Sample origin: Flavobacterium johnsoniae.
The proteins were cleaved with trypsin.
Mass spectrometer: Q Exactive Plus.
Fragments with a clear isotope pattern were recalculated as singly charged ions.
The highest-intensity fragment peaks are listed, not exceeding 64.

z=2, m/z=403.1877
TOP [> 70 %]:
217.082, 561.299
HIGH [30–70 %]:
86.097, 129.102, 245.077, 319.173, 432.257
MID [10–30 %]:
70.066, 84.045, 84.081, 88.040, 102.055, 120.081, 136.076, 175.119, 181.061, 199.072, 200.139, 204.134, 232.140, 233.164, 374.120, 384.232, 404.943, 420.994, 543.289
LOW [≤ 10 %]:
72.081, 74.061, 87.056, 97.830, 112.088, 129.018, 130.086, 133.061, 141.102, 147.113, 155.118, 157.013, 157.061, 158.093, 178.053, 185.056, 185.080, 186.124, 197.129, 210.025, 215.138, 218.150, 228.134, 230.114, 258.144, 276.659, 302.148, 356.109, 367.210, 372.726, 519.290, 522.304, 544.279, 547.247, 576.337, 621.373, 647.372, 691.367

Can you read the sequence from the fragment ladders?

Converting the precursor at m/z 403.1877 (2+) to neutral mass gives 804.361 Da.

y series from the C-terminal end, starting value H2O + H+ (19.018):
y1 175.119: +156.101 = R
y2 232.140: +57.021 = G
y3 319.173: +87.033 = S
y4 432.257: +113.084 = L/I
y5 561.299: +129.042 = E
From the last y ion up to MH+: 244.07 = a gap (could be D + E, or M(+15.99) + P, in either order)

The b ions, taken from the N-terminus, build up from a proton (1.007):
b2 245.077: +244.070 = a gap (could be D + E, or M(+15.99) + P, in either order)
b3 374.120: +129.043 = E

Reading, N- to C-terminus: [gap 244.070]ELSGR (unresolved stretches are given as masses). Each L may be isoleucine.

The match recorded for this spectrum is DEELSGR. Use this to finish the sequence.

244.070 Da is DE, whose residues add up to 244.070.
Whole peptide: calculated 804.361 Da, measured 804.361.

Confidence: firm, 99%
Assigned peaks:
- 175.119: y1
- 232.140: y2
- 319.173: y3
- 432.257: y4
- 561.299: y5
- 245.077: b2
- 374.120: b3
- 158.093: y1-NH3
- 302.148: y3-NH3
- 543.289: y5-H2O
- 356.109: b3-H2O
- 88.040: a1
- 217.082: a2
- 258.144: internal LSG
- 84.045: E-H2O immonium
- 86.097: L/I immonium
- 102.055: E immonium
- 112.088: R-NH3 immonium